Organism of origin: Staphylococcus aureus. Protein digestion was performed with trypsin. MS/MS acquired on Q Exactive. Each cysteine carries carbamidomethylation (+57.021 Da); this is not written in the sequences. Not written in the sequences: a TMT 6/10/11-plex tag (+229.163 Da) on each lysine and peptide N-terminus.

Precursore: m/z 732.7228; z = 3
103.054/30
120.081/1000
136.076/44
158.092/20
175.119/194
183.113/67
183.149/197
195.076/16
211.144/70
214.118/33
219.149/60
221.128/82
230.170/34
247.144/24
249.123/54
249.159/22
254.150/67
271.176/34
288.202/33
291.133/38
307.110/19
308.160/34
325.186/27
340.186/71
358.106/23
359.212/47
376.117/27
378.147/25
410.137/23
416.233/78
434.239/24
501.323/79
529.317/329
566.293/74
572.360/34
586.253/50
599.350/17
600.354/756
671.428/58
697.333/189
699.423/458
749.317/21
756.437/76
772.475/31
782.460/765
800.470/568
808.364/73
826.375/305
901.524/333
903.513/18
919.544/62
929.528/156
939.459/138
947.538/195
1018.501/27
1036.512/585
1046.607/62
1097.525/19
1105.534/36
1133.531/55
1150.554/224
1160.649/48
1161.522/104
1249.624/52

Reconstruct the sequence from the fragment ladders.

The precursor ion (m/z 732.7228, charge 3+) has a neutral mass of 2195.147 Da.

y ladder, starting at 19.018 for water plus a proton, read from the C-terminus:
y1 175.119: +156.101 = R
y2 288.202: +113.083 = L/I
y4 566.293: +278.091 = possibly D + Y, or F + M, or M + M(+15.99) (order not shown)
y5 697.333: +131.040 = M
y6 826.375: +129.042 = E
y7 939.459: +113.084 = L/I
y8 1036.512: +97.053 = P
y9 1150.554: +114.042 = N
y10 1249.624: +99.070 = V
From the last y ion to the intact peptide (MH+): 946.53 = residues not identified by this step

For the b series, read from the N-terminus and start from a proton (1.007):
b1 359.212: +358.205 = E with the terminal +229.16
b2 416.233: +57.021 = G
b3 529.317: +113.084 = L/I
b4 600.354: +71.037 = A
b5 699.423: +99.069 = V
b6 800.470: +101.047 = T
b7 947.538: +147.068 = F
b8 1046.607: +99.069 = V
b9 1160.649: +114.042 = N

These steps get as far as EGLAVTFVNPLEM(278.091 Da)LR, leaving the gaps open. Each L may be isoleucine.

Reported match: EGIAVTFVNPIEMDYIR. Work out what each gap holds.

Gap 278.091 -> DY (278.090)
Its calculated mass is 2195.150 Da, and the precursor gives 2195.147.

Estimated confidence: near certain
Peak annotations: 120.081: imm F, 136.076: imm Y, 158.092: y1-NH3, 175.119: y1, 183.149: int PI-CO, 211.144: int PI, 214.118: int VN, 219.149: int FV-CO, 221.128: int TF-CO, 230.170: intact tag, 247.144: int FV, 249.123: int TF, 271.176: y2-NH3, 288.202: y2, 325.186: int NPI, 340.186: int PIE, 358.106: int EMD-H2O, 359.212: b1, 376.117: int EMD, 410.137: int MDY, 416.233: b2, 434.239: y3-NH3, 501.323: a3, 529.317: b3, 566.293: y4, 572.360: a4, 586.253: int PIEMD, 600.354: b4, 671.428: a5, 697.333: y5, 699.423: b5, 749.317: int PIEMDY, 772.475: a6, 782.460: b6-H2O, 800.470: b6, 808.364: y6-H2O, 826.375: y6, 919.544: a7, 929.528: b7-H2O, 939.459: y7, 947.538: b7, 1018.501: y8-H2O, 1036.512: y8, 1046.607: b8, 1133.531: y9-NH3, 1150.554: y9, 1160.649: b9, 1249.624: y10